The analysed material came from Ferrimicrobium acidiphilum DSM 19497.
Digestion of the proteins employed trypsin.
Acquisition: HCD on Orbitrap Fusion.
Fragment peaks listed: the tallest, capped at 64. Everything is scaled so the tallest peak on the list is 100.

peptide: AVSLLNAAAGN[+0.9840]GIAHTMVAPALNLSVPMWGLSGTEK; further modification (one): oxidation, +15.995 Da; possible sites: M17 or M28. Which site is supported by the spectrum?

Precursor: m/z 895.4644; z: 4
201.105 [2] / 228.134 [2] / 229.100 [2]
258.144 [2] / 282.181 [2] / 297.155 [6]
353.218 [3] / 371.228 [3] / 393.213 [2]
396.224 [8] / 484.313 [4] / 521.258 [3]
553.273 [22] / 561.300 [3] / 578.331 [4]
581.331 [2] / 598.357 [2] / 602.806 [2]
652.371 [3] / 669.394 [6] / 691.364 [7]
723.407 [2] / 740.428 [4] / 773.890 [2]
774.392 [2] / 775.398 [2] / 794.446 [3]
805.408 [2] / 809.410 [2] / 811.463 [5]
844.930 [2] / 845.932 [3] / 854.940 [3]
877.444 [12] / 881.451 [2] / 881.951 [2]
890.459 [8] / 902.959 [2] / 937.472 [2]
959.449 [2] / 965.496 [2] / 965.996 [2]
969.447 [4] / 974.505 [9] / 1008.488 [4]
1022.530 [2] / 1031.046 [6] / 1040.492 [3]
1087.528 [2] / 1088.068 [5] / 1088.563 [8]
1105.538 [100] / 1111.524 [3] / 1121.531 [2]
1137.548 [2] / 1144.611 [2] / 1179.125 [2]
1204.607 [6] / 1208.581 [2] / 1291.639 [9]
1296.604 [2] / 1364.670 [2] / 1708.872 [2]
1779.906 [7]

AVSLLNAAAGN[+0.9840]GIAHTM[+15.9949]VAPALNLSVPMWGLSGTEK, modified at M17. The site that agrees with y10^2 at 553.273, y10 at 1105.538 and y12 at 1291.639 is M17 and not M28.

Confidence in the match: fairly confident
Peaks accounted for: internal PM-CO (201.105) | internal LN (228.134) | internal PM (229.100) | b3 (258.144) | internal PAL (282.181) | b4-H2O (353.218) | b4 (371.228) | internal PALN (396.224) | b5 (484.313) | y5 (521.258) | y10^2 (553.273) | b6-NH3 (581.331) | b6 (598.357) | y11^2 (602.806) | b7-NH3 (652.371) | b7 (669.394) | y7 (691.364) | b8-NH3 (723.407) | b8 (740.428) | b9-NH3 (794.446) | b17^2 (805.408) | y23^3 (809.410) | b9 (811.463) | b18-H2O^2 (845.932) | b18^2 (854.940) | y8 (877.444) | b19-H2O^2 (881.451) | b19-NH3^2 (881.951) | b19^2 (890.459) | b21-NH3^2 (965.996) | b21^2 (974.505) | y9 (1008.488) | b12-H2O (1022.530) | b22^2 (1031.046) | y10-H2O (1087.528) | b23^2 (1088.068) | b23^2 isotope (1088.563) | y10 (1105.538) | b24^2 (1144.611) | b25-H2O^2 (1179.125) | y11 (1204.607) | y12 (1291.639) | b18 (1708.872) | b19 (1779.906)